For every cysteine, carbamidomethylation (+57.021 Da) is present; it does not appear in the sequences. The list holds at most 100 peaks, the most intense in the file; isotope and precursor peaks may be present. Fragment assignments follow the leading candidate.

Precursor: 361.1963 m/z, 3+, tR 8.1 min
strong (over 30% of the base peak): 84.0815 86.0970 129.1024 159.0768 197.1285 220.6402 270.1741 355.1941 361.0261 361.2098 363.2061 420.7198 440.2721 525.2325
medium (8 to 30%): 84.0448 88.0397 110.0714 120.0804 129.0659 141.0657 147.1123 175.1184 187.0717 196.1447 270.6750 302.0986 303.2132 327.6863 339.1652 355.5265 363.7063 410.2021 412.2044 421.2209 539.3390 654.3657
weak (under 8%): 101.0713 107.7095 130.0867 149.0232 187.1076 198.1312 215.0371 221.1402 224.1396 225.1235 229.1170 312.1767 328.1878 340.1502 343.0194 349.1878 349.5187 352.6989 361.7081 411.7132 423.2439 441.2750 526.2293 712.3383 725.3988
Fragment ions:
mz,ion
147.11,y1 +K
303.21,y2 +R
440.27,y3 +H
220.64,y3^2+
539.34,y4 +V
270.17,y4^2+
654.37,y5 +D
327.69,y5^2+
725.40,y6 +A
363.21,y6^2+
420.72,y7^2+ +D
129.10,y1-18
130.09,y1-17
423.24,y3-17
411.71,y7-18^2+
412.20,y7-17^2+
224.14,b2-18
225.12,b2-17
339.17,b3-18
340.15,b3-17
410.20,b4-18
525.23,b5-18
101.07,a1
355.19,prec-18^3+
159.08,internal DA-28
187.07,internal DA
229.12,internal LD
302.10,internal DAD
84.04,Q-17 immonium
84.08,K-17 immonium
86.10,L/I immonium
88.04,D immonium
110.07,H immonium
221.14,y3^2+ iso1
270.68,y4^2+ iso1
328.19,y5^2+ iso1
355.53,prec-18^3+ iso1
363.71,y6^2+ iso1
421.22,y7^2+ iso1
441.28,y3 iso1
Rank 1: QLDADVHRK
Estimated probability: 0.99
Calculated monoisotopic mass: 1080.5676 Da
Precursor error: -0.5 ppm
Explained intensity: 72%
Bond coverage: 7 of 8
Observed mass: 1080.567 Da
Residues whose order the peaks leave open: Q1-L2

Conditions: Protein cleavage by trypsin. These spectra were measured on Q Exactive HF.